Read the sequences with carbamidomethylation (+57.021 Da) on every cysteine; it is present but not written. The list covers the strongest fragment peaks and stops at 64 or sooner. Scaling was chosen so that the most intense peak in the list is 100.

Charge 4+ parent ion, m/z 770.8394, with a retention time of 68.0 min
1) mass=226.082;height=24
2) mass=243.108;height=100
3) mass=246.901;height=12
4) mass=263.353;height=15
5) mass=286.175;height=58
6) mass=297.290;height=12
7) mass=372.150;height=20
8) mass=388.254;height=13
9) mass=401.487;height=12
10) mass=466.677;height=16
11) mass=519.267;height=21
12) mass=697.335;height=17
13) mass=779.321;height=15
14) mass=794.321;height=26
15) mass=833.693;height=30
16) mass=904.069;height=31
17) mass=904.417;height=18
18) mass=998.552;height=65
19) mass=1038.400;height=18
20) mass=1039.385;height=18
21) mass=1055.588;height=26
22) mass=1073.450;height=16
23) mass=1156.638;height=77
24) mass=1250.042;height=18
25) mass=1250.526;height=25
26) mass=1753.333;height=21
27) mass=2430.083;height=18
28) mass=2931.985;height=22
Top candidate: NQEPLPKEDVSTWECTKEDCN[+0.9840]GWTR
Match probability: 90%
Theoretical neutral mass: 3079.3288 Da; Explained intensity: 37%; Bonds covered: 6 of 24; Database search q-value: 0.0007; Order not fixed by the main ion series: N1-Q2, P4-L5, P6-K17, E18-D19, C20-N21, G22-R25
Ions assigned: 226.082 -> b2-NH3; 243.108 -> b2; 372.150 -> b3; 519.267 -> y4; 794.321 -> y6; 833.693 -> y20^3; 1038.400 -> y8; 1250.042 -> y20^2; 1250.526 -> y10-NH3

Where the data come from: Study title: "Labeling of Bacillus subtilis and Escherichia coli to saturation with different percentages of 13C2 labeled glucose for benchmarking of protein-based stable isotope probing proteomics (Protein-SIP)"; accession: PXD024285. The study covers Escherichia coli and Bacillus subtilis subsp. subtilis 6051-HGW. Recorded for this sample: strain: ATCC 6051; material: cells; medium: Bacillus minimal medium with glucose; treatment: glucose-2-13C labeling; dose: 0% 13C2 glucose (natural abundance). The protease here was trypsin. Instrument and fragmentation method: Q Exactive Plus, HCD.